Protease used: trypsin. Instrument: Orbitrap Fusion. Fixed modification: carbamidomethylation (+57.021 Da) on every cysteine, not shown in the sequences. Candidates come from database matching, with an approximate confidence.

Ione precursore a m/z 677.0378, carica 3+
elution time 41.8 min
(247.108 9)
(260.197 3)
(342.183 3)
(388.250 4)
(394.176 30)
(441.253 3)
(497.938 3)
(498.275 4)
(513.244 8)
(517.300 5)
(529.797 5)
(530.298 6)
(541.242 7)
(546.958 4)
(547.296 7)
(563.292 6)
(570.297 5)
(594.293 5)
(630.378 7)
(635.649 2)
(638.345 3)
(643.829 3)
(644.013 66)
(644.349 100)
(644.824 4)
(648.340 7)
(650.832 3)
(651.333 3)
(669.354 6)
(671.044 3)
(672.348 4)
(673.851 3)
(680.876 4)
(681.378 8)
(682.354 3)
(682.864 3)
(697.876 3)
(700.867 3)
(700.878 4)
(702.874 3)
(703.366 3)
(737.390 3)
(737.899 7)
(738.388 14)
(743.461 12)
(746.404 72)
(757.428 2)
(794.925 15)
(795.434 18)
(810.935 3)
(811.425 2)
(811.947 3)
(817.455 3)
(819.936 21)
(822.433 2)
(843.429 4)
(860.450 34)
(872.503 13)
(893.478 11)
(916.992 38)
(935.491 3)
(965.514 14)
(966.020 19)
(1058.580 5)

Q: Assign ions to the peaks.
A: 260.20 [y2]; 388.25 [y4]; 517.30 [y5]; 630.38 [y6]; 743.46 [y7]; 872.50 [y8]; 1058.58 [y9]; 529.80 [y9(2+)]; 680.88 [y12(2+)]; 738.39 [y13(2+)]; 794.93 [y14(2+)]; 860.45 [y15(2+)]; 916.99 [y16(2+)]; 965.51 [y17(2+)]; 644.01 [y17(3+)]; 441.25 [b4]; 669.35 [b6]; 843.43 [b8]; 643.83 [b11(2+)]; 570.30 [b10-H2O(2+)]; 671.04 [prec-H2O(3+)]; 342.18 [internal-PIM]; 644.35 [y17(3+) 13C]; 966.02 [y17(2+) 13C]

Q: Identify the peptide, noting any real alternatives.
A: VPIMIDSSKWEIIEAGLK
Estimated probability: 0.99